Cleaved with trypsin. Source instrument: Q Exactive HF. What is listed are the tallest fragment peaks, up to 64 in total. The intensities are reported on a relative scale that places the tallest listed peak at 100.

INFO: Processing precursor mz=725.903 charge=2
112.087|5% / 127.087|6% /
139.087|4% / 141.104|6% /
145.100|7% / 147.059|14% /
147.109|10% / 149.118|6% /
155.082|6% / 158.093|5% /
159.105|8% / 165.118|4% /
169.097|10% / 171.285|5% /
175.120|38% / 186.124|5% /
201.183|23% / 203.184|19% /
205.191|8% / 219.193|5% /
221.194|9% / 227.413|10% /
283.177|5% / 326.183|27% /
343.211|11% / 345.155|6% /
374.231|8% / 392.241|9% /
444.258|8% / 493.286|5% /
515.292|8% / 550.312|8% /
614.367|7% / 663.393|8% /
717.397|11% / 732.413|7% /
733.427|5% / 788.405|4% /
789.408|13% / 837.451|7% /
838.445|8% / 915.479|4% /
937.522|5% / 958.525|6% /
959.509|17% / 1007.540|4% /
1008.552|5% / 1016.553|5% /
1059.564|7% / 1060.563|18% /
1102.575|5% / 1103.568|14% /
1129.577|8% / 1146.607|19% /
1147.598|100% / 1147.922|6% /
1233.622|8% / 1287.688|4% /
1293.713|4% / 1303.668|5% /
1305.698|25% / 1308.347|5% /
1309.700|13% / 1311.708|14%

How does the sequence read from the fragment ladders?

The neutral mass is 1449.791 Da for the 2+ precursor at m/z 725.903.

Reading from the C-terminal end, the y series starts at water plus a proton (19.018):
y1 175.120: +156.102 = R
y3 343.211: +168.091 = a gap that could be A + P
y4 444.258: +101.047 = T
y5 515.292: +71.034 = A
y6 614.367: +99.075 = V
y(n) 788.405: +174.038 = unidentified residues
y(n) 958.525: +170.120 = a gap that could be A + V, or G + L/I
y(n) 1059.564: +101.039 = T
Intact peptide (MH+) less the final y ion: 391.23 = S with the terminal +304.21

b ladder, read from the N-terminal end, beginning with a proton (1.007):
b1 392.241: +391.234 = S with the terminal +304.21
b2 493.286: +101.045 = T
b3 550.312: +57.026 = G
b4 663.393: +113.081 = L/I
b(n) 837.451: +174.058 = a mass that would fit S + S
b(n) 1007.540: +170.089 = a gap that could be A + V, or G + L/I

Together the steps give [iTRAQ8plex]-STGL(174.058 Da)VAT(168.091 Da)R, with each open stretch written as its mass. Each L may be isoleucine.

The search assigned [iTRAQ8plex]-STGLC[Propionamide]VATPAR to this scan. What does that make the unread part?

- C[Propionamide]: calculated 174.046, observed 174.058
- PA: calculated 168.090, observed 168.091
Whole peptide: calculated 1449.792 Da, measured 1449.791.

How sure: strong
Fragment matches: 175.120 [y1], 326.183 [y3-NH3], 343.211 [y3], 717.397 [parent-NH3++], 392.241 [b1], 663.393 [b4], 515.292 [y5], 444.258 [y4], 550.312 [b3], 614.367 [y6], 837.451 [b5], 1059.564 [y10], 958.525 [y9], 112.087 [immonium R-NH3], 493.286 [b2], 158.093 [y1-NH3], 788.405 [y7], 1007.540 [b7]